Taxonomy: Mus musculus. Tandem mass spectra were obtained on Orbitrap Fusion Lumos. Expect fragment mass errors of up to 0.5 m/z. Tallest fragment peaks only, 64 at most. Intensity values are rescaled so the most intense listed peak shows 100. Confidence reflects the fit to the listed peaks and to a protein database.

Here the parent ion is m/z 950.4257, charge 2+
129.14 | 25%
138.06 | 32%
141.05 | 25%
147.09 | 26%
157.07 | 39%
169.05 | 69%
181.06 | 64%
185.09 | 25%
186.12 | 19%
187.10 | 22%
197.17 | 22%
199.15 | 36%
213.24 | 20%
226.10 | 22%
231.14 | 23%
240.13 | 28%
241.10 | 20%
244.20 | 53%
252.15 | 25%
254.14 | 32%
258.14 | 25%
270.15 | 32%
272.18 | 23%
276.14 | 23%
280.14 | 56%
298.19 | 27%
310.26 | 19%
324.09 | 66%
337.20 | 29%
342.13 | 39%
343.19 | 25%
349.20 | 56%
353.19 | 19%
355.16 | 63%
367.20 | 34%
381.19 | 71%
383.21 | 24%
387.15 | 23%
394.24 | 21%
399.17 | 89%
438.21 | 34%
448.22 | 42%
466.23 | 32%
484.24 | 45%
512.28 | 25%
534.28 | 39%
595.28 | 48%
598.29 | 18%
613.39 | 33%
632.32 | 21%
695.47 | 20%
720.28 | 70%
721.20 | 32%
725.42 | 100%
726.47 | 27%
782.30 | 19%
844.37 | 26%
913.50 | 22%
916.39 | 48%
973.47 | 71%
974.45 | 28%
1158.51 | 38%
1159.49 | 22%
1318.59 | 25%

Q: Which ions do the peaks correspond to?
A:
m/z 147.09: y1
m/z 276.14: y2
m/z 534.28: y4
m/z 720.28: y6
m/z 916.39: y8
m/z 973.47: y9
m/z 1158.51: y11
m/z 241.10: b2
m/z 342.13: b3
m/z 399.17: b4
m/z 512.28: b5
m/z 613.39: b6
m/z 129.14: y1-18
m/z 258.14: y2-18
m/z 387.15: y3-18
m/z 324.09: b3-18
m/z 381.19: b4-18
m/z 595.28: b6-18
m/z 782.30: b8-17
m/z 213.24: a2
m/z 484.24: a5
m/z 721.20: y6 M+1
m/z 974.45: y9 M+1
m/z 1159.49: y11 M+1

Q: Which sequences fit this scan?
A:
- [Ammonia-loss]-QETGITEGQGPVGEEEEK | near certain, 99%

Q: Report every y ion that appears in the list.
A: y1, y2, y4, y6, y8, y9 and y11.

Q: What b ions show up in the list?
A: b2, b3, b4, b5 and b6.